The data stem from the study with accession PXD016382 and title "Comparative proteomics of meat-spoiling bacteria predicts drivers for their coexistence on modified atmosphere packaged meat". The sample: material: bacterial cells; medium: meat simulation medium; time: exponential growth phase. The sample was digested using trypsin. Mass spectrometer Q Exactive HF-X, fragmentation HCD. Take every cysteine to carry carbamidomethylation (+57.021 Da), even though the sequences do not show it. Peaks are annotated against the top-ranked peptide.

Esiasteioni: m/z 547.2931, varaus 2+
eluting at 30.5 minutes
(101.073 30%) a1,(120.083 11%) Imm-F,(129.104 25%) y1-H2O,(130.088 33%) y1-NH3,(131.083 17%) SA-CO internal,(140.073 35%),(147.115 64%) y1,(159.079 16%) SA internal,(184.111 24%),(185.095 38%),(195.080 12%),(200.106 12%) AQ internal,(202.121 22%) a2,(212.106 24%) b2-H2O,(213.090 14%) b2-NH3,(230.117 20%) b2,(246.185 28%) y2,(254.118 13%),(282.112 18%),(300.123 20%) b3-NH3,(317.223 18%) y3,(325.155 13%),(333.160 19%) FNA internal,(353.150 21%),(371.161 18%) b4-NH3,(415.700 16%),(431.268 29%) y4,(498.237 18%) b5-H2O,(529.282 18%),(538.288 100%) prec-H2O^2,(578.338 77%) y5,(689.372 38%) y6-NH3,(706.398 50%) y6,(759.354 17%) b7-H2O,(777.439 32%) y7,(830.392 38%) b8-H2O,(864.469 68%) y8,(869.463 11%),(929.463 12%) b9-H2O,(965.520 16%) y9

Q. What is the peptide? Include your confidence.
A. QTSAQFNAVK - 99%

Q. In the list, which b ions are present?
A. b2.

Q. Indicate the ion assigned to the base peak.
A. m/z 538.288 = prec-H2O^2; the whole peptide after loss of water.

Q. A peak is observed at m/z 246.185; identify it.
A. m/z 246.185 is labelled y2, which refers to the last 2 residues (VK), charge 1+.

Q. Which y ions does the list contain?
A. y1, y2, y3, y4, y5, y6, y7, y8 and y9.